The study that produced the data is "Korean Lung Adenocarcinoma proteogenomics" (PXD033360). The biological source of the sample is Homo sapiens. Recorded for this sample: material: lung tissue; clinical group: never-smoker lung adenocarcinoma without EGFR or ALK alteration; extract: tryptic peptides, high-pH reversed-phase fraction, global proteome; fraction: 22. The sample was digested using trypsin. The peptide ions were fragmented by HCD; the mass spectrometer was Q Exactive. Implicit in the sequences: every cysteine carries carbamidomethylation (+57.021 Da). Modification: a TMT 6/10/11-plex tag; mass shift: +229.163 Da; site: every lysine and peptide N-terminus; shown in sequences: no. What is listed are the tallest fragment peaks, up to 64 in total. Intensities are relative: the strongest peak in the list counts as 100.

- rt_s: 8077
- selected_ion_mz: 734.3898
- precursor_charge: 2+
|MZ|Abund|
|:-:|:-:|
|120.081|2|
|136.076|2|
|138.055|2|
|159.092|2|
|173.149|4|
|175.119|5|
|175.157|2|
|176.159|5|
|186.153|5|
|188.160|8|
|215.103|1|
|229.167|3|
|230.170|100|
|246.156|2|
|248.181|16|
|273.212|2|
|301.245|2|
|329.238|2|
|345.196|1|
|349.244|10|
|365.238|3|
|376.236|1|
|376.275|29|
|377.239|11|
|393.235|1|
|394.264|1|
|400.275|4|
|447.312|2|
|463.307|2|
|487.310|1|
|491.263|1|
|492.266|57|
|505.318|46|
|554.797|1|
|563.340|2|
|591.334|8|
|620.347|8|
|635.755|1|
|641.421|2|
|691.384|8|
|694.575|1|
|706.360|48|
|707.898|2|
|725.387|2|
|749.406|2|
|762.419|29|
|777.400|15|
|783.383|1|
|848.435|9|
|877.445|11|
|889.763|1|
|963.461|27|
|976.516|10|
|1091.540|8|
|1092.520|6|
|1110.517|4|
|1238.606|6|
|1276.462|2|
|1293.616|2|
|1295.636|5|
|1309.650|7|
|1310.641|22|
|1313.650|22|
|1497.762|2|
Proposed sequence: FDVDAADEK - very strong
PTMs: only the fixed ones
Molecular formula: C59[13C]8H104N12[15N]2O22
Mass error: -0.6 ppm
Intensity explained: 73%
Protein: 5'-3' exoribonuclease 2 (XRN2, Q9H0D6)
Fragment ions: F immonium at 120.081, internal DV at 215.103, intact tag at 230.170, a1 at 349.244, y1 at 376.275, b1 at 377.239, y2-H2O at 487.310, b2 at 492.266, y2 at 505.318, a3 at 563.340, b3 at 591.334, y3 at 620.347, y4 at 691.384, b4 at 706.360, precursor-H2O++ at 725.387, a5 at 749.406, y5 at 762.419, b5 at 777.400, b6 at 848.435, y6 at 877.445, b7 at 963.461, y7 at 976.516, y8 at 1091.540